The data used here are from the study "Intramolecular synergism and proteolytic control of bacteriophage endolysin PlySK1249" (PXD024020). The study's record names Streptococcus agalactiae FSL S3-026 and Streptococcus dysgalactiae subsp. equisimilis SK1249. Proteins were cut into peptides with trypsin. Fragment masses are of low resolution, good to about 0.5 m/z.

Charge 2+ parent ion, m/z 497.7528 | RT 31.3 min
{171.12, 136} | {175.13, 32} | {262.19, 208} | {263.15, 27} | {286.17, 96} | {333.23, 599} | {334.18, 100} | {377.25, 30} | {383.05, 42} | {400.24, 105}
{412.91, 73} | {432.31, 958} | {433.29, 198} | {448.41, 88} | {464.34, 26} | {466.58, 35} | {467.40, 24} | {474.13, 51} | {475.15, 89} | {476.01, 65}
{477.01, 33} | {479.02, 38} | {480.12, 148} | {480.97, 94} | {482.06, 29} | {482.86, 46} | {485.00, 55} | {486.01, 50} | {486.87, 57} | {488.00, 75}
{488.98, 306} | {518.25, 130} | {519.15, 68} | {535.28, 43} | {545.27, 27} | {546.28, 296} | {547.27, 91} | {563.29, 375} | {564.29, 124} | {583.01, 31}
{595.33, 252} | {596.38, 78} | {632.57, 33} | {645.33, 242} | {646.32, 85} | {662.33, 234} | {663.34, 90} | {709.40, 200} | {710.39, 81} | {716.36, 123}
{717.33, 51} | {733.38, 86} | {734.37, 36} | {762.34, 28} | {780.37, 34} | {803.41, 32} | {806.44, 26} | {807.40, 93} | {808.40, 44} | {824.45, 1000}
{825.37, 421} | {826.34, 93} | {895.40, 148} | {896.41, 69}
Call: VADNYVASR
Certainty: 99%
Next best: none
Chemical formula: C42H67N13O15
Precursor error: +3.1 ppm
Backbone bonds with an ion: 8 of 8
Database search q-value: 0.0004
Ions assigned:
y(1)	175.13
y(2)	262.19
y(3)	333.23
y(4)	432.31
y(5)	595.33
y(6)	709.40
y(7)	824.45
y(7)^2+	412.91
y(8)	895.40
y(8)^2+	448.41
b(2)	171.12
b(3)	286.17
b(4)	400.24
b(5)	563.29
b(6)	662.33
b(7)	733.38
y(7)-H2O	806.44
y(7)-NH3	807.40
b(5)-H2O	545.27
b(5)-NH3	546.28
b(6)-NH3	645.33
b(7)-NH3	716.36
b(8)-NH3	803.41
a(5)	535.28
parent-H2O^2+	488.98
y(4) 13C	433.29
b(5)-NH3 13C	547.27
b(5) 13C	564.29
y(5) 13C	596.38
b(6)-NH3 13C	646.32
b(6) 13C	663.34
y(6) 13C	710.39
b(7)-NH3 13C	717.33
b(7) 13C	734.37
y(7)-NH3 13C	808.40
y(7) 13C	825.37
y(8) 13C	896.41